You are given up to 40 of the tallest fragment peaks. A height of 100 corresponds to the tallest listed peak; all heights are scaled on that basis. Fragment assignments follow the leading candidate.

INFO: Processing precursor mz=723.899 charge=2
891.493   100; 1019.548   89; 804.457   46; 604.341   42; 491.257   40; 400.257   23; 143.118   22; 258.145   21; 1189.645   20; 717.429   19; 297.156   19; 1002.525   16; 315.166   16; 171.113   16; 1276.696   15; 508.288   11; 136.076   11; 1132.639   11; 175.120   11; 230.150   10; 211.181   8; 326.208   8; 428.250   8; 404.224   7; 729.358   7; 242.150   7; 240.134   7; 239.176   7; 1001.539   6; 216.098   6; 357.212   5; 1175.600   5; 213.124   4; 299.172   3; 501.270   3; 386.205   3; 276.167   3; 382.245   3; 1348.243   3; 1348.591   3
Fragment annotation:
- 175.120: y1 +R
- 276.167: y2 +T
- 404.224: y3 +Q
- 491.257: y4 +S
- 604.341: y5 +I
- 717.429: y6 +I
- 804.457: y7 +S
- 891.493: y8 +S
- 1019.548: y9 +Q
- 1132.639: y10 +L
- 1189.645: y11 +G
- 1276.696: y12 +S
- 171.113: b2 +GL
- 258.145: b3 +S
- 315.166: b4 +G
- 428.250: b5 +L
- 1001.539: y9-H2O
- 1002.525: y9-NH3
- 501.270: y9-H2O^2
- 240.134: b3-H2O
- 297.156: b4-H2O
- 143.118: a2
- 230.150: a3
- 400.257: a5
- 216.098: int. QS
- 242.150: int. LQ
- 299.172: int. GLQ
- 386.205: int. SGLQ
Interpretation: GLSGLQSSIISQTR
Confidence: 99%
Close rivals: none close
Molecular formula: C60H107N19O22
Share of listed intensity explained: 89%
Backbone bonds with an ion: 12 of 13
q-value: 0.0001
Source protein: BSD domain-containing protein (BJF96_g2911, A0A2J8DRT7)
Residues: 85-98
Protein's organism: Verticillium dahliae
Observed mass: 1445.783 Da
Residues the ladder does not order: G1-L2

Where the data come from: Biological source: Verticillium dahliae JR2. Conditions of this sample: strain: JR2; material: mycelium; medium: potato dextrose medium; time: 72 h growth; extract: GFP-Trap affinity pull-down. Enzyme used for proteolysis: trypsin. Analysis was carried out on Q Exactive HF. Peaks come from MaxQuant's processed lists, in which most multiply charged fragments are given as 1+.